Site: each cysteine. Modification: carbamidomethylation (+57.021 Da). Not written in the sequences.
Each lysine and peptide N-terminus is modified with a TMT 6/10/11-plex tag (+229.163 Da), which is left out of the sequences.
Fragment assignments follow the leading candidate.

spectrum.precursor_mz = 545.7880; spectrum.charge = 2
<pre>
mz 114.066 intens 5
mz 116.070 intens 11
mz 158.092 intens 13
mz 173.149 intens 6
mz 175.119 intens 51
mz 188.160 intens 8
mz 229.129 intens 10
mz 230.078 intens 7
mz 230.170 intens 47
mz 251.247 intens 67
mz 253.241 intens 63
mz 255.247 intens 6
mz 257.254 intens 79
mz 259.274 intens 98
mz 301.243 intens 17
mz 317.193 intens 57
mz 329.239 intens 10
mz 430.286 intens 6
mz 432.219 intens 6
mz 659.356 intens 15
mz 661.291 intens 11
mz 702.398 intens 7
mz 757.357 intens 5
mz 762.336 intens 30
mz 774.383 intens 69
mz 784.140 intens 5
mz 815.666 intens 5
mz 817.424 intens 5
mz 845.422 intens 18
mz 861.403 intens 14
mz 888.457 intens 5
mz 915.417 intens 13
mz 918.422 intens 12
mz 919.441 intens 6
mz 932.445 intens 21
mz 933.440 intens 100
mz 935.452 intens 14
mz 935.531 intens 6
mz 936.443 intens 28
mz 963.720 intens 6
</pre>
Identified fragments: 158.092 (y1-NH3), 175.119 (y1), 229.129 (y2-NH3), 230.170 (intact tag), 301.243 (a1), 317.193 (y3), 329.239 (b1), 430.286 (b2), 432.219 (y4), 659.356 (b4), 661.291 (y6), 757.357 (b5-NH3), 762.336 (y7), 774.383 (b5), 817.424 (a6), 845.422 (b6)
First choice: VTDNDAAR
Estimated confidence: high
Calculated mass: 1089.5617 Da
Precursor error: -0.3 ppm
Matched intensity: 38%
Bonds covered: 6 of 7
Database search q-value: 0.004
Protein: DUF1772 domain-containing protein (MGAL_10B046894, A0A8B6G0D4)
Protein positions: 38-45
Organism: Mytilus galloprovincialis

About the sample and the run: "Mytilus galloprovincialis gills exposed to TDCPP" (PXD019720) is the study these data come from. Sampled organism(s): Mytilus galloprovincialis. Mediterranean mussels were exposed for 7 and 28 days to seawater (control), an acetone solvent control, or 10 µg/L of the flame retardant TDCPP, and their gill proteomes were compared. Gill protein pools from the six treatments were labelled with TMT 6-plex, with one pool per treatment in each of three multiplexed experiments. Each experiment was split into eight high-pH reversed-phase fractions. The enzyme used for digestion was trypsin. MS instrument: LTQ Orbitrap Elite.